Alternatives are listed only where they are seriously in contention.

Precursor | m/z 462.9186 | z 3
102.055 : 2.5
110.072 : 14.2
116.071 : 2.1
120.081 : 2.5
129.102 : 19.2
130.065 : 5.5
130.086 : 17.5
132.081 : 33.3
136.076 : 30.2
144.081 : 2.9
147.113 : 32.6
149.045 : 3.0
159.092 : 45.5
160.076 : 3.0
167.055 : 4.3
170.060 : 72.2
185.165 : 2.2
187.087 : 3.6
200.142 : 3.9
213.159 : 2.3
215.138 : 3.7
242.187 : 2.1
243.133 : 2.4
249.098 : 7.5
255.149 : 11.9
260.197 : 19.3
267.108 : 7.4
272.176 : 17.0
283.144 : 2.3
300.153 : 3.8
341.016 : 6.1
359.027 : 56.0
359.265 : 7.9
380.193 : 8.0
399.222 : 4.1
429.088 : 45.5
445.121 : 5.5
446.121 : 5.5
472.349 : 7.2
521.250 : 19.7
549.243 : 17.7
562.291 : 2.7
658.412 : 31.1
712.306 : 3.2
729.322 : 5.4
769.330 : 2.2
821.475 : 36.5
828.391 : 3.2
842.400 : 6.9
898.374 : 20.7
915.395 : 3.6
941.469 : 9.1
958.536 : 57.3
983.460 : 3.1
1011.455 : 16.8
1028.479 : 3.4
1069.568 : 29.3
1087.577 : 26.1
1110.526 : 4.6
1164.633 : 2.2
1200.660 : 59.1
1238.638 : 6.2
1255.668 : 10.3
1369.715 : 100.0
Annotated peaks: 147.113 y1; 260.197 y2; 359.265 y3; 472.349 y4; 658.412 y6; 821.475 y7; 958.536 y8; 1087.577 y9; 1200.660 y10; 915.395 b7; 1028.479 b8; 129.102 y1-H2O; 130.086 y1-NH3; 242.187 y2-H2O; 1069.568 y9-H2O; 272.176 a2; 185.165 internal-IV-CO; 213.159 internal-IV; 215.138 internal-IE-CO; 243.133 internal-IE; 249.098 internal-EH-H2O; 267.108 internal-EH; 300.153 internal-GEI; 380.193 internal-IEH; 399.222 internal-GEIV; 102.055 imm(E); 110.072 imm(H); 136.076 imm(Y); 159.092 imm(W)
First choice: WIEHYGEIVIK
ID confidence: confident, 99%
Lower-ranked matches: -
Mods: none
Chemical formula: C67H99N15O17
Monoisotopic mass: 1385.7343 Da
Precursor error: -0.3 ppm
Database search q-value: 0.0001
Protein: Oxysterol-binding protein-related protein 3 (OSBPL3, Q9H4L5)

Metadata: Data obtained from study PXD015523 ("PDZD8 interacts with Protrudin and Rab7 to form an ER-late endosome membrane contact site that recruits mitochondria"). Species sampled: Homo sapiens. The study identifies interaction partners of the ER protein PDZD8 and of Protrudin (ZFYVE27) to characterise an ER–late endosome membrane contact site. Endogenous proteins were immunoprecipitated from crosslinked HCT116 cells with anti-PDZD8 or anti-Protrudin antibodies, or without antibody as control, in three biological replicates each, and analysed by label-free mass spectrometry. The sample was digested using trypsin. Data were collected on Q Exactive Plus. The peak lists were processed by MaxQuant, which moves fragments of known charge to their 1+ m/z.